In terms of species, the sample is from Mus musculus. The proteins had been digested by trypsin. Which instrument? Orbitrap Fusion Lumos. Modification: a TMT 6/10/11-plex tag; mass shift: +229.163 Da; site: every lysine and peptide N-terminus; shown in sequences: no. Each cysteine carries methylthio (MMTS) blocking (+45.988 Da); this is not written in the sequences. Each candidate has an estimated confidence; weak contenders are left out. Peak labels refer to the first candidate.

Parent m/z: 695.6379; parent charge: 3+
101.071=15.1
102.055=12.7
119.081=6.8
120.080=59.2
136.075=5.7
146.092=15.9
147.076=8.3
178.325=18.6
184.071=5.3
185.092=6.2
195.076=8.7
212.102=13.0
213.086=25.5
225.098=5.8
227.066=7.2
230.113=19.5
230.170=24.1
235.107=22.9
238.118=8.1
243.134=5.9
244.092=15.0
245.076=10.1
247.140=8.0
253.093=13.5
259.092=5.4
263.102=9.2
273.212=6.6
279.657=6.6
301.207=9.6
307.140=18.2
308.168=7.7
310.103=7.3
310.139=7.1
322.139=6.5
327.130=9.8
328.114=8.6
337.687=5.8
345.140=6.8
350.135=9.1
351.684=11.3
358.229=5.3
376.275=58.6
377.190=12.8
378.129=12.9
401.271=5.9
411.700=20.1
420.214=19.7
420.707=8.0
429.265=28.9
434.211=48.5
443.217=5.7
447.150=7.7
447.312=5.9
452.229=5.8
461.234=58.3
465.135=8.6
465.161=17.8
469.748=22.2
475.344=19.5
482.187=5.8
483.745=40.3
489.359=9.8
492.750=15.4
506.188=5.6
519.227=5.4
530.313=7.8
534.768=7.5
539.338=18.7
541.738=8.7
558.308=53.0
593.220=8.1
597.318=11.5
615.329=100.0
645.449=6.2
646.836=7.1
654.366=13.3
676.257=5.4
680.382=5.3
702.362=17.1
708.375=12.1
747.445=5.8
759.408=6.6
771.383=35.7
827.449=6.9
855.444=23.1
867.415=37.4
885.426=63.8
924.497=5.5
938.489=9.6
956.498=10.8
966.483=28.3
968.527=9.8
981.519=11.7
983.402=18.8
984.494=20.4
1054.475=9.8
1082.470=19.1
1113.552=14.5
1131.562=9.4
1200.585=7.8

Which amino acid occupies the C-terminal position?
It is glutamine (Q).

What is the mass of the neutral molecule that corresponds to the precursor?
It is 2083.892 Da, since (m/z − 1.00728) × 3 gives that value.

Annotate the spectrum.
- y1 +Q, 147.076
- b1 +A, 301.207
- b2 +G, 358.229
- b3 +A, 429.265
- b4 +E, 558.308
- b5 +G, 615.329
- b6 +S, 702.362
- b8 +S(+79.97)N, 983.402
- b9 +V, 1082.470
- y2-H2O, 230.113
- b5-H2O, 597.318
- b7-H3PO4, 771.383
- b8-H3PO4, 885.426
- b9-H3PO4, 984.494
- b10-H3PO4, 1131.562
- a1, 273.212
- a3, 401.271
- a4, 530.313
- a9, 1054.475
- int. DQT-H2O, 327.130
- int. DQT, 345.140
- immonium Q, 101.071
- immonium E, 102.055
- immonium F, 120.080
- cleaved tag, 230.170

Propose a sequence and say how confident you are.
* AGAEGSS(+79.97)NVFSMFDQTQ | 0.98

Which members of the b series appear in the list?
b1, b2, b3, b4, b5, b6, b8 and b9.

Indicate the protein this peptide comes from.
Myosin regulatory light chain 11 (Myl11, P97457), residues 10 to 26.